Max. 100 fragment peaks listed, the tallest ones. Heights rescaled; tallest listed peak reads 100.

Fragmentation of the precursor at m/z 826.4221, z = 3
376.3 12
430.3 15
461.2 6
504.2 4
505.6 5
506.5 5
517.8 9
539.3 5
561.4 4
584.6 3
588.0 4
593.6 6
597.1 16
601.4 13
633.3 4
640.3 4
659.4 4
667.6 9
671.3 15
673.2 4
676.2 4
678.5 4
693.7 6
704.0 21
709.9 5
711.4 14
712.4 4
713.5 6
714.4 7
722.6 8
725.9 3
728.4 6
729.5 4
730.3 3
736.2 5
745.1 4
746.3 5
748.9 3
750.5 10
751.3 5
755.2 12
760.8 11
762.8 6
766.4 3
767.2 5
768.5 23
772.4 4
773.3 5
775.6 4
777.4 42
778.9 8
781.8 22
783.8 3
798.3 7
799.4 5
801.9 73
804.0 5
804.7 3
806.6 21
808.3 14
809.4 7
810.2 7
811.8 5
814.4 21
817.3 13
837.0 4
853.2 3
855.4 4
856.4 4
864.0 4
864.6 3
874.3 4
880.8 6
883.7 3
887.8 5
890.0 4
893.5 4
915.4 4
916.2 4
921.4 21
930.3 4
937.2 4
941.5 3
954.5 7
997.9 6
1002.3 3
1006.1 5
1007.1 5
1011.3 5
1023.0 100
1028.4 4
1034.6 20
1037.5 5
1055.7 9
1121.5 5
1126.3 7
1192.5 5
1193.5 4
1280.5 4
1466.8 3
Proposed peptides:
#1 [+229.1629]-SLPPSPLISTEDGGES[+79.9663]PQK[+229.1629] 0.99
Chemical formula: C99[13C]8H176N23[15N]2O39P
Precursor mass error: -2.4 ppm
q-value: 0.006
Species: Homo sapiens
Observed mass: 2476.244 Da
Peptide ends: one end was not made by the enzyme
Residues the ladder does not order: S1-L2, P3-S5, S9-D12, G14-E15
Marked peaks: {"y1": 376.3, "b2": 430.3, "y2": 504.2, "y3": 601.4, "b11-18^2": 667.6, "b5": 711.4, "b5 isotope": 712.4, "y4-18": 750.5, "y4": 768.5, "y12^2": 778.9, "b14-18^2": 781.8, "b6": 808.3, "b6 isotope": 809.4, "b7": 921.4, "y6": 954.5, "y8-98": 1028.4, "b8": 1034.6, "b12": 1466.8}

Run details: The origin of the sample is Homo sapiens. Conditions of this sample: strain: HEK293T; material: cells; extract: phosphopeptide enrichment (Fe-NTA); fraction: 6. Protease for the digest: trypsin. Acquired on Orbitrap Fusion Lumos with CID. Fragment m/z values are accurate only to about 0.5.